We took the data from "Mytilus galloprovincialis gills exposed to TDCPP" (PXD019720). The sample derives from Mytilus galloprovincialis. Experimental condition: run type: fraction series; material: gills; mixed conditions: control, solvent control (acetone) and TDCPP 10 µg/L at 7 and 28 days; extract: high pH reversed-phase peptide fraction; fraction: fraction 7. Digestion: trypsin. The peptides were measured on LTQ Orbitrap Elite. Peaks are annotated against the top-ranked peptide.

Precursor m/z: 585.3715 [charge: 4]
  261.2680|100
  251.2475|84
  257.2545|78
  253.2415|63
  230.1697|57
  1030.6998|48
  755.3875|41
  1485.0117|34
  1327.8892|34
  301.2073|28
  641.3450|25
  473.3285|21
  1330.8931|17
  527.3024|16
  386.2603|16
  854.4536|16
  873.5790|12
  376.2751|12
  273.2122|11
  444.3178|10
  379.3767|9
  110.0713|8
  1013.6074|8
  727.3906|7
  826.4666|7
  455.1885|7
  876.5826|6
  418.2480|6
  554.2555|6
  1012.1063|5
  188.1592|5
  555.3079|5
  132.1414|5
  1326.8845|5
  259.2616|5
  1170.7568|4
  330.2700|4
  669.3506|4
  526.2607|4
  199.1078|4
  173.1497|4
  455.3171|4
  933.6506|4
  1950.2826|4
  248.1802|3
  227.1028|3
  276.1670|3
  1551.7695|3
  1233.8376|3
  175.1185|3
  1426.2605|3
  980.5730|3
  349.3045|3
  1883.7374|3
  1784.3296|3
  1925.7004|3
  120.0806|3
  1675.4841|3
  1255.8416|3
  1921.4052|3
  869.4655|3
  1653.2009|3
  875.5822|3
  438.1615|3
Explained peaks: y1 = 376.2751, y4 = 933.6506, y5 = 1030.6998, y7 = 1485.0117, b1 = 301.2073, b3 = 527.3024, b4 = 641.3450, b5 = 755.3875, b6 = 854.4536, a1 = 273.2122, a5 = 727.3906, a6 = 826.4666, internal-PENN = 455.1885, internal-PENNV = 554.2555, intact tag = 230.1697
Potential peptides:
#1 [TMT6plex]-APENNVPK[TMT6plex]PSLK[TMT6plex]K[TMT6plex] (almost certain)
PTMs: a TMT 6/10/11-plex tag on the N-terminus, a TMT 6/10/11-plex tag on K8, a TMT 6/10/11-plex tag on K12 and a TMT 6/10/11-plex tag on K13 | Theoretical neutral mass: 2337.4555 Da | Intensity explained: 35% | Bond coverage: 8 of 12 | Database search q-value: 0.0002 | Measured neutral mass: 2337.457 Da